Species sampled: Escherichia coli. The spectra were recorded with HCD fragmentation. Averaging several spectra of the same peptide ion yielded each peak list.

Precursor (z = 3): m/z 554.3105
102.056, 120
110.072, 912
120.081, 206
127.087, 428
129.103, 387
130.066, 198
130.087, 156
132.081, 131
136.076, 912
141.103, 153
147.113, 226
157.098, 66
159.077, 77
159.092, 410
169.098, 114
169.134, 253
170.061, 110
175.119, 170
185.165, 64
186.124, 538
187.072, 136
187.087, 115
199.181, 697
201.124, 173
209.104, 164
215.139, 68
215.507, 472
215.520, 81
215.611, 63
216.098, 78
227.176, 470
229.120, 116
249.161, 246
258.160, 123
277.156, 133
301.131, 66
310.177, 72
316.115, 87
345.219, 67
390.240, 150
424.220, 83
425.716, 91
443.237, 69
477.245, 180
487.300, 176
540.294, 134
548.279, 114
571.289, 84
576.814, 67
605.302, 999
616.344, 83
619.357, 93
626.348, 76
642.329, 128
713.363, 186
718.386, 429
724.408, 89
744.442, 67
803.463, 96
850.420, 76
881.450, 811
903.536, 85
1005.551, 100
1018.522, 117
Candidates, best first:
1. NVPVVFFNKEPSRK	90%
Formula: C77H121N21O20
Bonds covered: 8 of 13
Taxon: Escherichia coli
Stretches of unproven order: N1-V2, P3-V4, F7-N8, P11-R13
Marked peaks: y1 at 147.113 | y4 at 487.300 | y5 at 616.344 | y6 at 744.442 | y8 at 1005.551 | y9^2+ at 576.814 | y10^2+ at 626.348 | y12^2+ at 724.408 | y1-18 at 129.103 | y1-17 at 130.087 | a2 at 186.124 | E immonium at 102.056 | F immonium at 120.081